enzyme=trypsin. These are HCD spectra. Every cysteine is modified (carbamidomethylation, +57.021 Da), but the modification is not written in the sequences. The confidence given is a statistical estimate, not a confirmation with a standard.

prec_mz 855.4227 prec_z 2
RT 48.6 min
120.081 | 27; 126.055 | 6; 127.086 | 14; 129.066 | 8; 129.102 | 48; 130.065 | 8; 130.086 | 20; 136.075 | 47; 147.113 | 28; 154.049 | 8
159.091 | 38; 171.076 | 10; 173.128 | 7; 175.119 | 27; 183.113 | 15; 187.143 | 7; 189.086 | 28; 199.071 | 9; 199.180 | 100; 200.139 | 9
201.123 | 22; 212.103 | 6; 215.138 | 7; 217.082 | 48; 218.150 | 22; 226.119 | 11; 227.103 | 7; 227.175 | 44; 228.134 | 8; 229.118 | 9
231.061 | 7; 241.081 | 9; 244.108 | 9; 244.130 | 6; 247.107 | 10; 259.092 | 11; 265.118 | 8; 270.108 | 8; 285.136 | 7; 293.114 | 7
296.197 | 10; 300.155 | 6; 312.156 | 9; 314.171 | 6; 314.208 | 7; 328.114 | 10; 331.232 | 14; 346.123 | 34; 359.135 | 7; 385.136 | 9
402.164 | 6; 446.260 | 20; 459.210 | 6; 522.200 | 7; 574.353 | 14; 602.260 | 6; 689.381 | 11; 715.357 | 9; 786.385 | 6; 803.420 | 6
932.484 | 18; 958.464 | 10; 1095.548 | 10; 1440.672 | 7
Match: not identified